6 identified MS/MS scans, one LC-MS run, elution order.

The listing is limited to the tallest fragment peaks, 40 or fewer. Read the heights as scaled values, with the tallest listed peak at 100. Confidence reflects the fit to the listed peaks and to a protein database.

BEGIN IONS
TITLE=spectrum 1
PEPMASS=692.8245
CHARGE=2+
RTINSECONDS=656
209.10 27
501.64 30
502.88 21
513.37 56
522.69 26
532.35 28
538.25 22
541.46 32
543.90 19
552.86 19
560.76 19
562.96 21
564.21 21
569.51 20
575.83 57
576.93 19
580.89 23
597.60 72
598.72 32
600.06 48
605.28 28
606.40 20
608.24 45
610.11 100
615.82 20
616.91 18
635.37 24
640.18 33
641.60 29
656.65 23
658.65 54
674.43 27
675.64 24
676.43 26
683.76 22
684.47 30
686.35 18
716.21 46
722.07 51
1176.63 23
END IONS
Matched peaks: 1176.63 = y11, 209.10 = b2, 683.76 = precursor-18^2
Best hit: AHAAANTSTC[+57.0215]PQR
Confidence: fairly confident, 90%
Source protein: Uncharacterized protein (TGME49_201760, A0A125YUC9)

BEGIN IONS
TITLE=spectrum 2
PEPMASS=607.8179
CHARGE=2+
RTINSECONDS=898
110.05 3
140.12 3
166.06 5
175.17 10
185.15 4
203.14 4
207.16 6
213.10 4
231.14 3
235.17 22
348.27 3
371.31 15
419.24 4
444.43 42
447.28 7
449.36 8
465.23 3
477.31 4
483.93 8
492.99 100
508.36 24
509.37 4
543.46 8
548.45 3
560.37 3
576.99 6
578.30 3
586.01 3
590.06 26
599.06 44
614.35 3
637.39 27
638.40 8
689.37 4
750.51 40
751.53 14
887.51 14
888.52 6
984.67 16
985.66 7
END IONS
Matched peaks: 175.17 = y1, 371.31 = y3, 508.36 = y4, 637.39 = y5, 750.51 = y6, 887.51 = y7, 444.43 = y7^2, 984.67 = y8, 492.99 = y8^2, 543.46 = y9^2, 231.14 = b2, 465.23 = b4, 578.30 = b5, 483.93 = y8-18^2, 213.10 = b2-18, 447.28 = b4-18, 560.37 = b5-18, 689.37 = b6-18, 203.14 = a2, 599.06 = precursor-18^2, 110.05 = imm. H, 509.37 = y4 iso1, 638.40 = y5 iso1, 751.53 = y6 iso1, 888.52 = y7 iso1, 985.66 = y8 iso1
Best hit: ETPHLEHPVR
Confidence: confident, 99%
Source protein: Uncharacterized protein (TGME49_250820, A0A125YIE5)

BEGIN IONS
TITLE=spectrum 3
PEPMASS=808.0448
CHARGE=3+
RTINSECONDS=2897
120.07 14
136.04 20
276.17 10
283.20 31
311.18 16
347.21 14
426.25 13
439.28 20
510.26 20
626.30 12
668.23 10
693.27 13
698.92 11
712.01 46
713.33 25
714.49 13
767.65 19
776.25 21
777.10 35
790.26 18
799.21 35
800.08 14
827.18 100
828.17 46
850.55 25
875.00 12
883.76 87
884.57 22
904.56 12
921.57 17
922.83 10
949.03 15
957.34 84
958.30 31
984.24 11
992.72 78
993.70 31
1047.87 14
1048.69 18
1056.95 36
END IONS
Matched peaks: 426.25 = y4, 626.30 = y6, 713.33 = y7, 850.55 = y8, 921.57 = y9, 668.23 = y14^2, 712.01 = y15^2, 776.25 = y16^2, 827.18 = y17^2, 883.76 = y18^2, 957.34 = y19^2, 1056.95 = y21^2, 311.18 = b2, 439.28 = b3, 510.26 = b4, 904.56 = y9-17, 767.65 = y16-18^2, 283.20 = a2, 992.72 = y20^2 or y10, 120.07 = imm. F, 714.49 = y7 iso1
Best hit: YFQAFLTESGSQAAAHSAEHGGR
Confidence: confident, 99%
Source protein: Vacuolar ATP synthase subunit d, putative (TGME49_259010, A0A125YPI1)

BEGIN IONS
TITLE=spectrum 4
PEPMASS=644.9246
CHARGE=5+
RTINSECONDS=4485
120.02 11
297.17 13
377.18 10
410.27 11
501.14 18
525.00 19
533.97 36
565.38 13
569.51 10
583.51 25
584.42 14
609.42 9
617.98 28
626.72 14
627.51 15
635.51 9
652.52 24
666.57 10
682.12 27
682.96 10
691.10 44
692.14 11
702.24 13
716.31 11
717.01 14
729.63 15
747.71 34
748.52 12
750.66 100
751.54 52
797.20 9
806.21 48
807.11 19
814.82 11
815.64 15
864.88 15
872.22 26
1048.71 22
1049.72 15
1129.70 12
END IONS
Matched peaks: 666.57 = y5, 1129.70 = y9, 565.38 = y9^2, 652.52 = y11^2, 750.66 = y13^2, 814.82 = y14^2, 864.88 = y15^2, 533.97 = b9^2, 583.51 = b10^2, 626.72 = b11^2, 691.10 = b12^2, 747.71 = b13^2, 797.20 = b14^2, 120.02 = imm. F
Best hit: KHLDQEVTDVSQLVEPVSSPHQTEGWFK
Confidence: fairly confident, 90%
Source protein: Ubiquinol cytochrome c oxidoreductase, putative (TGME49_320220, A0A125YZC1)

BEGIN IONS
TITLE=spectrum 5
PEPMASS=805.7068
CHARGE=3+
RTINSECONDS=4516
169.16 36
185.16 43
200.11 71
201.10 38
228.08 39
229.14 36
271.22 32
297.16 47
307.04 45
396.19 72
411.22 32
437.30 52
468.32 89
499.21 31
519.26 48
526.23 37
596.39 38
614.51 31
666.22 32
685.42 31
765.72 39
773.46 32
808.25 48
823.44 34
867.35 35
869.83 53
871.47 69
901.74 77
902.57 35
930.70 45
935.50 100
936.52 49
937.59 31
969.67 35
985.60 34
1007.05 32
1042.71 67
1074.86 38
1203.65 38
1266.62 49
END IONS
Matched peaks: 307.04 = y2, 519.26 = y4, 666.22 = y5, 935.50 = y8, 468.32 = y8^2, 1266.62 = y11, 901.74 = y16^2, 228.08 = b2, 614.51 = b6, 200.11 = a2, 936.52 = y8 iso1
Best hit: NLSVVTPPELVTDDPGDM[+15.9949]PDC[+57.0215]K
Confidence: fairly confident, 90%
Source protein: glutamate dehydrogenase (NADP(+)) (TGME49_293180, A0A125YZM4)

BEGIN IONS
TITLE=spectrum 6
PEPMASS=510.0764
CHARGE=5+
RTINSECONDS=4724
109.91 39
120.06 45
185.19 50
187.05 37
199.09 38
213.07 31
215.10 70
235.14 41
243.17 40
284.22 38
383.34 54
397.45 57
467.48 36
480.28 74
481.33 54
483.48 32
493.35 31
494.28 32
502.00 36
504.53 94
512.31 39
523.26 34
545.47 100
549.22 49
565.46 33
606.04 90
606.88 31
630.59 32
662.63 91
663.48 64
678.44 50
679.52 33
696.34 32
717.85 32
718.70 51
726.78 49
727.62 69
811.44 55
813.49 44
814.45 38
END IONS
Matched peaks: 284.22 = y2, 480.28 = y4, 813.49 = y7, 662.63 = y11^2, 199.09 = b2, 696.34 = b7, 811.44 = b8, 493.35 = b5-18, 678.44 = b7-18, 383.34 = y3 or b4
Best hit: TPLAQANDAVLELIM[+15.9949]HPHVPVHK
Confidence: confident, 99%
Source protein: Rhoptry metalloprotease toxolysin TLN1 (TLN1, S8G9G0)

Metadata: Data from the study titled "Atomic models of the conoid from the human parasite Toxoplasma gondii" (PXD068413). Material from Toxoplasma gondii was analysed. The proteins were cleaved with trypsin. The spectra were recorded on Orbitrap Eclipse. Low-resolution MS/MS; allow 0.5 m/z on fragment masses.